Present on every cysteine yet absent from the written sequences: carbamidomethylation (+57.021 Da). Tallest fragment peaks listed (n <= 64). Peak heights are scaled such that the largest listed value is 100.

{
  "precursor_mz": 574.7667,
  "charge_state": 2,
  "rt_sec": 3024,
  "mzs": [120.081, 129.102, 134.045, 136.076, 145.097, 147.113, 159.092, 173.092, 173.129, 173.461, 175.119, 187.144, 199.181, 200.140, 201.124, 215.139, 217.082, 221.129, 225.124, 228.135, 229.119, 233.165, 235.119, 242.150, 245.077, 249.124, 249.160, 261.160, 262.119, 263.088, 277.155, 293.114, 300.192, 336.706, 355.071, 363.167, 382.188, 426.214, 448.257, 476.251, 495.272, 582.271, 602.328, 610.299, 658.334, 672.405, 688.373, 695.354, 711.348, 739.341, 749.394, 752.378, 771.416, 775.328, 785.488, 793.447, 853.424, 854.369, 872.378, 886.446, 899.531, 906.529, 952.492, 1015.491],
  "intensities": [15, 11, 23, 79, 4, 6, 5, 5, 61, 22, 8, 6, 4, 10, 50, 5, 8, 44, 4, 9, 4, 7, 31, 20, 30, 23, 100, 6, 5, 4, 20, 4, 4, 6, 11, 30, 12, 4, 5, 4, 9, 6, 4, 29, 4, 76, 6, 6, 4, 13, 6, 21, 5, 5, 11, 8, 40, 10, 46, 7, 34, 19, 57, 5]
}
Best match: YLPHFLDED (0.99)
Mods: none
Formula: C54H73N11O17
Calculated mass: 1147.5186 Da
Cleavages seen: 6 of 8
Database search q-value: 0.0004
Fragment assignments: 120.08 F immonium, 134.05 y1, 136.08 Y immonium, 245.08 y2-18, 249.16 a2, 263.09 y2, 277.16 b2, 382.19 internal PHF, 495.27 internal LPHF, 610.30 internal PHFLD, 658.33 b5, 739.34 internal PHFLDE, 771.42 b6, 775.33 y6, 854.37 y7-18, 872.38 y7, 886.45 b7, 1015.49 b8

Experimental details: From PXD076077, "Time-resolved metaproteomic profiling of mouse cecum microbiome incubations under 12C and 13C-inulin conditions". Digestion protease: trypsin. Instrument: Orbitrap Fusion (fragmentation by HCD).